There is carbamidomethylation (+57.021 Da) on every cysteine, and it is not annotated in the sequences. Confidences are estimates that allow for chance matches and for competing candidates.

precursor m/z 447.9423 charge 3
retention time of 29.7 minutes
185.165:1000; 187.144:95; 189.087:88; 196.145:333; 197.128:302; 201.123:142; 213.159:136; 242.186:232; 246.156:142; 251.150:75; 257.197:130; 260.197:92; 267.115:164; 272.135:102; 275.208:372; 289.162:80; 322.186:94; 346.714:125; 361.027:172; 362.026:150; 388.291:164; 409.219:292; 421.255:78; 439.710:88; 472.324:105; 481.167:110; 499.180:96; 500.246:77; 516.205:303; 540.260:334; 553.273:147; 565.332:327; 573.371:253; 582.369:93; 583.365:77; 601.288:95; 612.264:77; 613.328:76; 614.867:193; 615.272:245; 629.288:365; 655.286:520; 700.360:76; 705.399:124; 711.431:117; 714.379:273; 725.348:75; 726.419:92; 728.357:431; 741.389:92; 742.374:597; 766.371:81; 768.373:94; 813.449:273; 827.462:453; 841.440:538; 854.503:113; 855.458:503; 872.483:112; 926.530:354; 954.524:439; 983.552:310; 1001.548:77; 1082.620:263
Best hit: LVEDRDIILKK
Match confidence: 0.99
Modified residues: none
Elemental formula: C60H108N16O18
Monoisotopic mass: 1340.8028 Da
Precursor error: +1.7 ppm
Explained intensity: 36%
Protein match: Trypanin-like protein (LMXM_34_1810, E9B658)
Neutral mass: 1340.805 Da
Stretches of unproven order: E3-R5
Interpreted peaks: 275.21 y2 +KK; 388.29 y3 +L; 565.33 y9 2+; 614.87 y10 2+ +V; 213.16 b2 +LV; 613.33 b5 +EDR; 728.36 b6 +D; 841.44 b7 +I; 954.52 b8 +I; 257.20 y2-H2O; 185.17 a2; 700.36 a6; 813.45 a7; 926.53 a8; 500.25 int(VEDR); 516.21 int(EDRD)

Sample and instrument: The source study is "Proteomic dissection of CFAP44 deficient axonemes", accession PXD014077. Sample from Leishmania mexicana MHOM/GT/2001/U1103. Sample conditions: strain: MHOM/GT/2001/U1103 Cas9 T7; material: flagellar skeletons (axonemes) of promastigotes; genotype: parental (Cas9 T7); extract: detergent- and salt-insoluble flagellar skeleton fraction. Protein cleavage by trypsin. For these measurements the instrument was Q Exactive and fragmentation was done by HCD.